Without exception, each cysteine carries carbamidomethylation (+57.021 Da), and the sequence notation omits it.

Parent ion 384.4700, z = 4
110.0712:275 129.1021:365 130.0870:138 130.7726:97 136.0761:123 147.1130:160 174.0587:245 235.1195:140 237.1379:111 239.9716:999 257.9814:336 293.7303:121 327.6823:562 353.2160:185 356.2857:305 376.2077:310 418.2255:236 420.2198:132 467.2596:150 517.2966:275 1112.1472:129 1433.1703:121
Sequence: EKLNLVSPHVAAEK [0.90]
Mods: none; Observed mass: 1533.851 Da
Interpreted peaks: [(147.1130, "y1"), (418.2255, "y4"), (517.2966, "y5"), (327.6823, "y6²⁺"), (376.2077, "y7²⁺"), (129.1021, "y1-H2O"), (130.0870, "y1-NH3"), (353.2160, "b3-H2O"), (467.2596, "b4-H2O"), (235.1195, "int PH"), (110.0712, "imm H")]

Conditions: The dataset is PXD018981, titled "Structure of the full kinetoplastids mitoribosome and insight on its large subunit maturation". The study's record names Leishmania tarentolae and Trypanosoma cruzi cruzi. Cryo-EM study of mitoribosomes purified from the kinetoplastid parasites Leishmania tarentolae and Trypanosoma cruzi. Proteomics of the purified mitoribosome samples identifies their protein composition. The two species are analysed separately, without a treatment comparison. Digestion: trypsin. The spectra were recorded on Q Exactive.